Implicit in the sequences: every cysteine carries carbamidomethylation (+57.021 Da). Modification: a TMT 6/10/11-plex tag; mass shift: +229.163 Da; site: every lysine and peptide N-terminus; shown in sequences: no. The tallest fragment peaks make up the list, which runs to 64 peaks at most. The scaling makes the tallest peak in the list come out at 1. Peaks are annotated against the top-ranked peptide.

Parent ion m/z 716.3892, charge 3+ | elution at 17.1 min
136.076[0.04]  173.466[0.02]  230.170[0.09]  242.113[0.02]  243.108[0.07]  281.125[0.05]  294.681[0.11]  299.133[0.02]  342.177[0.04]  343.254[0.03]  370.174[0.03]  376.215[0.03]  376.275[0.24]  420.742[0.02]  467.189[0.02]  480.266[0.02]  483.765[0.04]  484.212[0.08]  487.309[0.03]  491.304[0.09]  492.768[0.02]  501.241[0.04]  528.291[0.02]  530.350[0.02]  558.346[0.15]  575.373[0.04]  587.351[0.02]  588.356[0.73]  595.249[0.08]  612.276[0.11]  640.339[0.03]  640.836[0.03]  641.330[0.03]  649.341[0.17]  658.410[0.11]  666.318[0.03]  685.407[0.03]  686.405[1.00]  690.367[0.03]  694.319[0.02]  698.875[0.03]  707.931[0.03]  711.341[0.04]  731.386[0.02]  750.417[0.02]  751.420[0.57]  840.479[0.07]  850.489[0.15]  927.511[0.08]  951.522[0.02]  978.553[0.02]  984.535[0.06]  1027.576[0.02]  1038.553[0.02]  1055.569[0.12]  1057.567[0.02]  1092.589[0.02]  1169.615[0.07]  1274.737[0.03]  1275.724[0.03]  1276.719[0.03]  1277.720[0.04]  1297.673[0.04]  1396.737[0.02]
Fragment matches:
- 376.275: y1 +K
- 491.304: y2 +D
- 588.356: y3 +P
- 294.681: y3^2+
- 751.420: y4 +Y
- 376.215: y4^2+
- 850.489: y5 +V
- 978.553: y6 +Q
- 1092.589: y7 +N
- 731.386: y12^2+
- 343.254: b1 +I
- 487.309: b3 +SG
- 558.346: b4 +A
- 686.405: b5 +Q
- 840.479: b7 +PG
- 927.511: b8 +S
- 984.535: b9 +G
- 1055.569: b10 +A
- 1169.615: b11 +N
- 1297.673: b12 +Q
- 1396.737: b13 +V
- 1038.553: b10-NH3
- 530.350: a4
- 658.410: a5
- 1027.576: a10
- 242.113: internal-PGS
- 243.108: internal-NQ
- 299.133: internal-PGSG
- 342.177: internal-NQV
- 370.174: internal-QPGS
- 484.212: internal-PGSGAN
- 136.076: immonium Y
- 230.170: intact tag
Sequence: ISGAQPGSGANQVYPDK
Certainty: secure, 99%
Calculated monoisotopic mass: 2146.1424 Da
Matched intensity: 78%
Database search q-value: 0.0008
Protein: Uncharacterized protein (CHLRE_06g263200v5, A0A2K3DMU7)
Protein positions: 172-188
Species: Chlamydomonas reinhardtii
Precursor neutral mass: 2146.146 Da

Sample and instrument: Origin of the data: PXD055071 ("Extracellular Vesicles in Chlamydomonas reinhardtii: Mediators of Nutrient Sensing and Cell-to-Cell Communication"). The biological source of the sample is Chlamydomonas reinhardtii. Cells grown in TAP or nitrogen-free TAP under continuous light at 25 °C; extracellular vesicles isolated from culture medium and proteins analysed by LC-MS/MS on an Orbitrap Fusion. Recorded for this sample: material: extracellular vesicles from culture medium. Peptides were produced with trypsin as the protease. The peptide ions were fragmented by HCD; the mass spectrometer was Orbitrap Fusion.